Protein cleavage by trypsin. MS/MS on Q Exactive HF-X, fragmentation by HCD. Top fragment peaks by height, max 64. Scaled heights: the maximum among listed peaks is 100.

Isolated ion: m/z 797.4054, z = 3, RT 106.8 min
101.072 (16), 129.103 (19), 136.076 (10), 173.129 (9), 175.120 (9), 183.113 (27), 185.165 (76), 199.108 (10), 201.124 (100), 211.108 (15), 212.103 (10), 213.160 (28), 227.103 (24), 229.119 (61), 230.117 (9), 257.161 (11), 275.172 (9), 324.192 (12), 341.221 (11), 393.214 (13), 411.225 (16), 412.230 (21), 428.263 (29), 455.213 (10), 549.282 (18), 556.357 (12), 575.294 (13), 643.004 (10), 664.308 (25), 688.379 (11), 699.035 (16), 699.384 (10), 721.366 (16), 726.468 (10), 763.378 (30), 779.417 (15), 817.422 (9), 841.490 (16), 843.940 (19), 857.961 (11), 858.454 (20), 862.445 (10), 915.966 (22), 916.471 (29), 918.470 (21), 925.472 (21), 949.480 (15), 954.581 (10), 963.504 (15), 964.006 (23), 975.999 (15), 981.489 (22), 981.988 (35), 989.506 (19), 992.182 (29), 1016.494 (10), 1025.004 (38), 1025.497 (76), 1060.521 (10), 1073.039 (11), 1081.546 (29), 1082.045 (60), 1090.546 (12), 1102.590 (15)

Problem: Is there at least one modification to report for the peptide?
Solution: Negative.

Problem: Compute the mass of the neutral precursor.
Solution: Subtract 1.00728 from the m/z and multiply the result by 3: 2389.194 Da.

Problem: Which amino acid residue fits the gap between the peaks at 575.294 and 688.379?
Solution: gap=113.085; residue=leucine or isoleucine (L/I); residue mass=113.084

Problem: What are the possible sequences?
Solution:
1. EVLSMDDEIQKLATELYHQK (confidence 99%)

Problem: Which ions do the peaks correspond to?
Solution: y2 = 275.172 | y3 = 412.230 | y4 = 575.294 | y5 = 688.379 | y6 = 817.422 | y7 = 918.470 | y8 = 989.506 | y9 = 1102.590 | y14++ = 858.454 | y15++ = 915.966 | y16++ = 981.489 | y17++ = 1025.004 | y18++ = 1081.546 | y18+++ = 721.366 | b2 = 229.119 | y1-H2O = 129.103 | y2-H2O = 257.161 | y17-NH3++ = 1016.494 | y18-NH3++ = 1073.039 | b2-H2O = 211.108 | b3-H2O = 324.192 | b4-H2O = 411.225 | a2 = 201.124 | Q immonium = 101.072 | Y immonium = 136.076 | y15++ iso1 = 916.471 | y16++ iso1 = 981.988 | y17++ iso1 = 1025.497 | y18++ iso1 = 1082.045